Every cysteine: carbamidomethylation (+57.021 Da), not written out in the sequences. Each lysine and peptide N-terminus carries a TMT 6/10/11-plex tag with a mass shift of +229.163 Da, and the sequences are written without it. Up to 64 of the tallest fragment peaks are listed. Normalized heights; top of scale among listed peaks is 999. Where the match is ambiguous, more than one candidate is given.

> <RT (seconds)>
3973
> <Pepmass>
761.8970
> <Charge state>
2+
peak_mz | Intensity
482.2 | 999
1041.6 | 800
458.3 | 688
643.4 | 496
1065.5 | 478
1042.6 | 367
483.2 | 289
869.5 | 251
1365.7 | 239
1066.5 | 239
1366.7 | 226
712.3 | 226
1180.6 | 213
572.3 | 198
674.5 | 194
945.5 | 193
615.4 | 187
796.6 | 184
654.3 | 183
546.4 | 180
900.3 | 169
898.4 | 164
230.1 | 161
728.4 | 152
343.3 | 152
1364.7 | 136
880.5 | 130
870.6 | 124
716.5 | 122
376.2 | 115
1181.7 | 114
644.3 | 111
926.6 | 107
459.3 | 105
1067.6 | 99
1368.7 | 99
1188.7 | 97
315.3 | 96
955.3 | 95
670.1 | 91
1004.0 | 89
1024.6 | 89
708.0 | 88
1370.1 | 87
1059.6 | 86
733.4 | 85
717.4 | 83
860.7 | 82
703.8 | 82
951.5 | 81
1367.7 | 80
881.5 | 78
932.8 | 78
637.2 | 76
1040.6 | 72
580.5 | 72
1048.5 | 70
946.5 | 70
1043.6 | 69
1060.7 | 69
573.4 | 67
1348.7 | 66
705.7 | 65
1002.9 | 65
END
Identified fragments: 315.3 a1; 343.3 b1; 458.3 b2; 459.3 b2 M+1; 482.2 y3; 483.2 y3 M+1; 572.3 b3; 573.4 b3 M+1; 615.4 a4; 637.2 y5-NH3; 643.4 b4; 644.3 b4 M+1; 654.3 y5; 869.5 b6; 870.6 b6 M+1; 880.5 y7; 881.5 y7 M+1; 926.6 b7; 951.5 y8; 1024.6 b8-NH3; 1041.6 b8; 1042.6 b8 M+1; 1048.5 y9-NH3; 1065.5 y9; 1066.5 y9 M+1; 1180.6 y10; 1181.7 y10 M+1; 1188.7 b9; 1348.7 b10
Shortlist:
1) IDNALLGDFCR - 99%
Modified residues: only the fixed ones
Formula: C63[13C]4H108N17[15N]O20S
Precursor error: -1.2 ppm
Matched intensity: 63%
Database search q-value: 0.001
Taxon: Pelagomonas calceolata
Residues whose order the peaks leave open: none

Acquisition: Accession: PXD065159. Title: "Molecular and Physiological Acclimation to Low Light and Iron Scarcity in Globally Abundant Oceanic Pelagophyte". The sample analysed here came from Pelagomonas calceolata. The sample was digested using trypsin. Fragment spectra were generated by CID and measured on LTQ Orbitrap Velos. Expect fragment mass errors of up to 0.5 m/z.